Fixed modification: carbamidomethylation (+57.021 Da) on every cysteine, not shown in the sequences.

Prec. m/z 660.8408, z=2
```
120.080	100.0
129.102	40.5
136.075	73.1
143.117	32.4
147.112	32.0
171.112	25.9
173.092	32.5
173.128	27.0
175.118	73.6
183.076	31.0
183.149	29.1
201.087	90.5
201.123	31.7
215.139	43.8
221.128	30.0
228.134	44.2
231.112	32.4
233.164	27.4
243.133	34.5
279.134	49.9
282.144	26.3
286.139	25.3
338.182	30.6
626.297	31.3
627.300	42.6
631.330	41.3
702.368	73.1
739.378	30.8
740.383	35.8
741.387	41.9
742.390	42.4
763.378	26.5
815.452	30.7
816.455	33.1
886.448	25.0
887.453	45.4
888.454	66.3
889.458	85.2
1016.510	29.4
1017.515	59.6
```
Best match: FTEQLAAAWQR (confidence 0.90)
Modified residues: none; Molecular formula: C60H89N17O17; Order not shown by the fragments: F1-Q4, A7-Q10
Peak identities:
120.080: F immonium
175.118: y1
221.128: a2
231.112: b2-H2O
631.330: y5
702.368: y6
815.452: y7

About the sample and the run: The peptides result from digestion with trypsin. Run on Orbitrap Fusion, fragmented with HCD.